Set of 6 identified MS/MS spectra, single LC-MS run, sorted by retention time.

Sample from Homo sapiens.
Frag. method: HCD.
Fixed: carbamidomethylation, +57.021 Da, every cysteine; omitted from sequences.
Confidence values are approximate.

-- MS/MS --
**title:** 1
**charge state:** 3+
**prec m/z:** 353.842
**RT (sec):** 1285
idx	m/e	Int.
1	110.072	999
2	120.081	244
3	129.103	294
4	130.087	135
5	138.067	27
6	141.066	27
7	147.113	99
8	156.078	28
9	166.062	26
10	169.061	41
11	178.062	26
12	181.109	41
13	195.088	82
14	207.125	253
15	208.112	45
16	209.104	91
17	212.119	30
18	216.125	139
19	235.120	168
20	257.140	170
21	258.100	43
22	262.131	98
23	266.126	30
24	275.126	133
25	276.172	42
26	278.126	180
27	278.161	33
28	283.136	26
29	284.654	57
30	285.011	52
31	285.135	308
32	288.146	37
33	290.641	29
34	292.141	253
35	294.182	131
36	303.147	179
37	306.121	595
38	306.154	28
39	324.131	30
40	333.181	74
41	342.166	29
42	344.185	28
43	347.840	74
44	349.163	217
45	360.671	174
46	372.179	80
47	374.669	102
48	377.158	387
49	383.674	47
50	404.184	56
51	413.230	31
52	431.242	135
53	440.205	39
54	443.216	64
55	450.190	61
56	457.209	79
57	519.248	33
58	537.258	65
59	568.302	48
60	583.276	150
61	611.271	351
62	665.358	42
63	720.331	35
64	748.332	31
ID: EGHAPHHFK
Confidence: 99%
Next best: nothing close
Calculated monoisotopic mass: 1058.5046 Da
Fragment annotation:
110.072  Imm-H
120.081  Imm-F
129.103  y1-H2O
130.087  y1-NH3
147.113  y1
169.061  b2-H2O
181.109  HA-CO internal
195.088  GH internal
207.125  PH-CO internal
209.104  HA internal
216.125  y3++
235.120  PH internal
257.140  HF-CO internal
266.126  GHA internal
275.126  HH internal
276.172  y2-H2O
284.654  y4++
285.135  HF internal
294.182  y2
306.121  b3-H2O
324.131  b3
333.181  y5++
347.840  parent-H2O+++
372.179  PHH internal
374.669  b7-H2O++
377.158  b4-H2O
383.674  b7++
413.230  y3-H2O
431.242  y3
443.216  HAPH internal
457.209  b8++
519.248  PHHF internal
568.302  y4
611.271  b6-H2O
665.358  y5
748.332  b7-H2O

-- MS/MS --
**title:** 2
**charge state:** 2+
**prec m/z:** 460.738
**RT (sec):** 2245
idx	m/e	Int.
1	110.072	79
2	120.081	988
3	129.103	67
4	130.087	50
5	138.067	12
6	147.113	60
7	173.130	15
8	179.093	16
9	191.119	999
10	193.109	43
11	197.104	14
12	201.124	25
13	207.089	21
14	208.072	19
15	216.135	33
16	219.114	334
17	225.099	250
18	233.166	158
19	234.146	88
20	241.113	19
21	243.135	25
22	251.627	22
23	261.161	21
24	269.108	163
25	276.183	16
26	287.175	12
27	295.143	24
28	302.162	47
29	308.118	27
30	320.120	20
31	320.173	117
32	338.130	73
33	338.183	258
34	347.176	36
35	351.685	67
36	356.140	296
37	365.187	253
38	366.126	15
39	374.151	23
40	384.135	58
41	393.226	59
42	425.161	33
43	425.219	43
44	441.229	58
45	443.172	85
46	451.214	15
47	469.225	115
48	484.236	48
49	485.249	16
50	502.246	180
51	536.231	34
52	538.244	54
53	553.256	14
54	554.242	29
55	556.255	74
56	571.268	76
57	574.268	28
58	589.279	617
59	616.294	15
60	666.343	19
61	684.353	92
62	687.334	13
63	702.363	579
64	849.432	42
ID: AFISHMSK
Confidence: 99%
Next best: nothing close
Calculated monoisotopic mass: 919.4586 Da
Fragment annotation:
110.072  Imm-H
120.081  Imm-F
129.103  y1-H2O
130.087  y1-NH3
147.113  y1
173.130  IS-CO internal
191.119  a2
197.104  SH-CO internal
201.124  IS internal
207.089  SH-H2O internal
216.135  y2-H2O
219.114  b2
225.099  SH internal
233.166  FI-CO internal
234.146  y2
241.113  HM-CO internal
251.627  y4++
261.161  FI internal
269.108  HM internal
295.143  y5++
320.173  ISH-H2O internal
338.130  SHM-H2O internal
338.183  ISH internal
347.176  y3-H2O
351.685  y6++
356.140  SHM internal
365.187  y3
425.219  y7++
443.172  SHMS internal
469.225  ISHM internal
484.236  y4-H2O
485.249  FISH internal
502.246  y4
571.268  y5-H2O
589.279  y5
684.353  y6-H2O
687.334  b6
702.363  y6
849.432  y7

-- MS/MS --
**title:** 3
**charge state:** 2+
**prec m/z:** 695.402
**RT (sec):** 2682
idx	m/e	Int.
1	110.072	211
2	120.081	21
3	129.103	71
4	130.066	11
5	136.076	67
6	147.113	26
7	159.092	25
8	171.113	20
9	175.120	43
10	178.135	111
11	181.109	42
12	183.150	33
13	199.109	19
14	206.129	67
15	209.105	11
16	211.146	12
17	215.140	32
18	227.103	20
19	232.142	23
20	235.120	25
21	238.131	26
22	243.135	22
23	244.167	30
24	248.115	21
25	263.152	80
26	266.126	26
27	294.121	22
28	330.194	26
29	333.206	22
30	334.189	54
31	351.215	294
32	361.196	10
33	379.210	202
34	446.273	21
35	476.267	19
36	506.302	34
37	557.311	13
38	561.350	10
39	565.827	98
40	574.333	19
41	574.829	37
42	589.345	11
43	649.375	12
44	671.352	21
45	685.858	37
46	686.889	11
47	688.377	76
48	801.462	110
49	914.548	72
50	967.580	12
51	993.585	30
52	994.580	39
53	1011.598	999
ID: LGAHPILNQTIGR
Confidence: 99%
Next best: nothing close
Calculated monoisotopic mass: 1388.7888 Da
Fragment annotation:
110.072  Imm-H
171.113  b2
175.120  y1
181.109  AH-CO internal
183.150  PI-CO internal
209.105  AH internal
211.146  PI internal
215.140  TI internal
232.142  y2
235.120  HP internal
266.126  GAH internal
351.215  a4
361.196  b4-H2O
379.210  b4
446.273  y4
476.267  b5
506.302  y9++
557.311  y5-NH3
561.350  a6
565.827  y10-H2O++
574.333  y5
574.829  y10++
589.345  b6
671.352  y6-NH3
686.889  parent-NH3++
688.377  y6
801.462  y7
914.548  y8
993.585  y9-H2O
994.580  y9-NH3
1011.598  y9

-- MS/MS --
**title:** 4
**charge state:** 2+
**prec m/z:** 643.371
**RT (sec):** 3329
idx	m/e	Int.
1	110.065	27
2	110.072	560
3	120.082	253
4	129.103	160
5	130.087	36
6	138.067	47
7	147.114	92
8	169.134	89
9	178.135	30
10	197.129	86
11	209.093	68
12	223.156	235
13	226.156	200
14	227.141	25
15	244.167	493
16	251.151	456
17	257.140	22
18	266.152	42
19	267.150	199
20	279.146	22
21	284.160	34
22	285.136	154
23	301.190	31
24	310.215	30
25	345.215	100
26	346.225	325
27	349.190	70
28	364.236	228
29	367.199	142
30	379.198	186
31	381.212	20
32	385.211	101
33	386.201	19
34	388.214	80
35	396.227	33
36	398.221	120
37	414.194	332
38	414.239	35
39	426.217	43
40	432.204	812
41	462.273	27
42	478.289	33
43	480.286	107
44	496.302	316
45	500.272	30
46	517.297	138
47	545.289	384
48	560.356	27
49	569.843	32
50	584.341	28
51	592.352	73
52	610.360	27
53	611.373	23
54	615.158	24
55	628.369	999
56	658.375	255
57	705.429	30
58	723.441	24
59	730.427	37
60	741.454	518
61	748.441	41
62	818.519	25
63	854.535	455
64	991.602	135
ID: FFHLIPVSTPK
Confidence: 99%
Next best: nothing close
Calculated monoisotopic mass: 1284.7230 Da
Fragment annotation:
110.072  Imm-H
120.082  Imm-F
129.103  y1-H2O
130.087  y1-NH3
147.114  y1
169.134  PV-CO internal
197.129  PV internal
223.156  HL-CO internal
226.156  y2-H2O
227.141  y2-NH3
244.167  y2
251.151  HL internal
257.140  FH-CO internal
266.152  PVS-H2O internal
267.150  a2
284.160  PVS internal
285.136  FH internal
310.215  IPV internal
345.215  y3
364.236  HLI internal
385.211  PVST internal
398.221  FHL internal
414.194  b3-H2O
414.239  y4-H2O
432.204  b3
496.302  y9++
517.297  a4
545.289  b4
569.843  y10++
610.360  y6-H2O
628.369  y6
658.375  b5
723.441  y7-H2O
741.454  y7
854.535  y8
991.602  y9

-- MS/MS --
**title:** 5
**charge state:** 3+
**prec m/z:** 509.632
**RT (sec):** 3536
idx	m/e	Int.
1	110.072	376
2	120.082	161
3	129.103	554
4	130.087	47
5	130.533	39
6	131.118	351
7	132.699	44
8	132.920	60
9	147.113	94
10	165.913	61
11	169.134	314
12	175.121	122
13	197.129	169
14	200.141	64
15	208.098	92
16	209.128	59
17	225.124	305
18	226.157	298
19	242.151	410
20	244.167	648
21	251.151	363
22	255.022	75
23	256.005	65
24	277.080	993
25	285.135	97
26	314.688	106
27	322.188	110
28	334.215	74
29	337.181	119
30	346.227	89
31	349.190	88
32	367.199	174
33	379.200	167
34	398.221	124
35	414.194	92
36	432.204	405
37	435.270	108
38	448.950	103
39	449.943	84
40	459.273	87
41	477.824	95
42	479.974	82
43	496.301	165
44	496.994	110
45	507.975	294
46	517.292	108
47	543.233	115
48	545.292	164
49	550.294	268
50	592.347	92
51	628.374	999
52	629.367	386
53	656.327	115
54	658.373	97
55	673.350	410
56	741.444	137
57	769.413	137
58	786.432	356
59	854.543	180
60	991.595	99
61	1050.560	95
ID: LQFFHLIPVSTPK
Confidence: 99%
Next best: nothing close
Calculated monoisotopic mass: 1525.8657 Da
Fragment annotation:
110.072  Imm-H
120.082  Imm-F
129.103  y1-H2O
130.087  y1-NH3
147.113  y1
225.124  b2-NH3
226.157  y2-H2O
242.151  b2
244.167  y2
314.688  y6++
337.181  b5++
398.221  FHL internal
432.204  FFH internal
496.301  y9++
545.292  FFHL internal
628.374  y6
656.327  b5-NH3
673.350  b5
741.444  y7
769.413  b6-NH3
786.432  b6
854.543  y8
991.595  y9

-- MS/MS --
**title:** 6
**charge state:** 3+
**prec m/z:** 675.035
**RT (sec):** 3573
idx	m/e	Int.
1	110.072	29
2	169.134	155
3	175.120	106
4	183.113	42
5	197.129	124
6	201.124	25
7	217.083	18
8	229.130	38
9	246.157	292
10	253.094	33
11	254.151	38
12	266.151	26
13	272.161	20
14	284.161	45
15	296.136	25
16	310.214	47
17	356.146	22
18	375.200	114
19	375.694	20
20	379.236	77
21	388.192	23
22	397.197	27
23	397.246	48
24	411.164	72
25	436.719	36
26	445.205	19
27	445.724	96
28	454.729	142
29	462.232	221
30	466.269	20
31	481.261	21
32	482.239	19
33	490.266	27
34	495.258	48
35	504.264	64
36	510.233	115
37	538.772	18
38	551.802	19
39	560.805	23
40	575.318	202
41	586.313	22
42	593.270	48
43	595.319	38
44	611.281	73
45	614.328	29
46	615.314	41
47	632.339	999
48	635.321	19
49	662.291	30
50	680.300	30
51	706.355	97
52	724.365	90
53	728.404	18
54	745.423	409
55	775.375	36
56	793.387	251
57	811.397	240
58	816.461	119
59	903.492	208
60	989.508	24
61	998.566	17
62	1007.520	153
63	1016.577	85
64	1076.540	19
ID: SAHDVTLSPVLSALGLSEAR
Confidence: 99%
Next best: nothing close
Calculated monoisotopic mass: 2022.0746 Da
Fragment annotation:
110.072  Imm-H
169.134  PV-CO internal
175.120  y1
183.113  VT-H2O internal
197.129  PV internal
201.124  VT internal
217.083  SE internal
229.130  y2-NH3
246.157  y2
253.094  HD internal
254.151  LSA-H2O internal
266.151  SPV-H2O internal
272.161  LSA internal
284.161  SPV internal
296.136  b3
310.214  PVL internal
375.200  y3
397.197  b8-H2O++
397.246  LSPV internal
411.164  b4
445.205  y4-NH3
445.724  b9-H2O++
454.729  b9++
462.232  y4
482.239  a5
495.258  b10-H2O++
504.264  b10++
510.233  b5
551.802  b11-H2O++
560.805  b11++
575.318  y5
593.270  b6-H2O
595.319  b12-H2O++
611.281  b6
614.328  y6-H2O
615.314  y6-NH3
632.339  y6
706.355  b7-H2O
724.365  b7
745.423  y7
793.387  b8-H2O
811.397  b8
816.461  y8
903.492  y9
989.508  b10-H2O
998.566  y10-H2O
1007.520  b10
1016.577  y10